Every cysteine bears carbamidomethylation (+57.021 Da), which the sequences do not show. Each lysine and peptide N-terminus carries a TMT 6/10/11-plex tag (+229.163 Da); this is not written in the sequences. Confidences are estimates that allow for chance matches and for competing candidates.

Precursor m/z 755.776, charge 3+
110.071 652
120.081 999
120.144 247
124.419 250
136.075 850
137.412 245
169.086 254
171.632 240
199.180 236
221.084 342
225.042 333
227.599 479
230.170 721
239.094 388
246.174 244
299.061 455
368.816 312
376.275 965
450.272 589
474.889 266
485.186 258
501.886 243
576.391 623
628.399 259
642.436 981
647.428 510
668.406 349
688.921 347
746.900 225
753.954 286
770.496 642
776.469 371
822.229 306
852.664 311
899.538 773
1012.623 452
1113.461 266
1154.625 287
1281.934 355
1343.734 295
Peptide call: VSIIQELVTNYEASLK
Match confidence: 99%
Close rivals: -
PTMs: only the fixed ones
Monoisotopic mass: 2264.3033 Da
Explained intensity: 42%
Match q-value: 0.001
Protein's organism: Mus musculus
Observed mass: 2264.306 Da
Order taken from the database: V1-I4, T9-Y11, S14-L15
Fragment annotation:
376.275: y1
576.391: y3
647.428: y4
776.469: y5
1154.625: y8
642.436: b4
770.496: b5
899.538: b6
1012.623: b7
136.075: imm(Y)
230.170: whole tag

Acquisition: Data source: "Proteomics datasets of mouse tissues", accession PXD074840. Taxonomy: Mus musculus. Experimental condition: strain: C57BL/6N; sex: male and female mixed in TMT set. Proteins were cut into peptides with trypsin. Fragment spectra were generated by HCD and measured on Orbitrap Exploris 240.